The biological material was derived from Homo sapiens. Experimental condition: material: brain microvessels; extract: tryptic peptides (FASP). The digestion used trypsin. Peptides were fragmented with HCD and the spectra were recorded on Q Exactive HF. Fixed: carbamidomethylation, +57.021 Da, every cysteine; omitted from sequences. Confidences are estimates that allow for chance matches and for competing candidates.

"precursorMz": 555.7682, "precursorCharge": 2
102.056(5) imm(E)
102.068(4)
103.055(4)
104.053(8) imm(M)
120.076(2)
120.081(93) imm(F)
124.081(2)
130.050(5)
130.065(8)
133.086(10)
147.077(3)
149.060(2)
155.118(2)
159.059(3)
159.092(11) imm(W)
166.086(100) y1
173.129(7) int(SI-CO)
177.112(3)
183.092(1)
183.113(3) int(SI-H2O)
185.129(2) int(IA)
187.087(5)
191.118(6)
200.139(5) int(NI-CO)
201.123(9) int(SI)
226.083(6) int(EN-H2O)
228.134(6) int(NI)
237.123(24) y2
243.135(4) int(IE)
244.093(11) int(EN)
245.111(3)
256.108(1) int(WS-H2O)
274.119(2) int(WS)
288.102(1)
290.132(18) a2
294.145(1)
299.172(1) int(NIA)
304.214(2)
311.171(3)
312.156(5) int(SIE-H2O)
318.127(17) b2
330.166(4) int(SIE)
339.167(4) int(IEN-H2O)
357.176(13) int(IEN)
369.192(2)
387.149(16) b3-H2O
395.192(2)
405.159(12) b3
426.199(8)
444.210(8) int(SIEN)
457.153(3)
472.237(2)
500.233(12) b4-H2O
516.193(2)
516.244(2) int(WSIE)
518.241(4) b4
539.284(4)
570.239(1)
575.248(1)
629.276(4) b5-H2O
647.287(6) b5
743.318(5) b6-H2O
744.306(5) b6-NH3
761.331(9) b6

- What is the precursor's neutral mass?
  Mass (neutral) 1109.522 Da, computed as (m/z − 1.00728) × 2.

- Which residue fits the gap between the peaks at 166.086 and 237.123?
  The residue matching the gap of 71.037 is alanine (A), residue mass 71.037.

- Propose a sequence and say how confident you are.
  MWSIENIAF
Probability correct: 0.99

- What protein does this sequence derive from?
  Nicotinamide phosphoribosyltransferase (NAMPT, P43490), residues 372 to 380.

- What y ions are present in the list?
  y1 and y2.

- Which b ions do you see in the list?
  b2, b3, b4, b5 and b6.

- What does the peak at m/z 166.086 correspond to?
  The ion at m/z 166.086 is y1, corresponding to the last residue (F), charge 1+.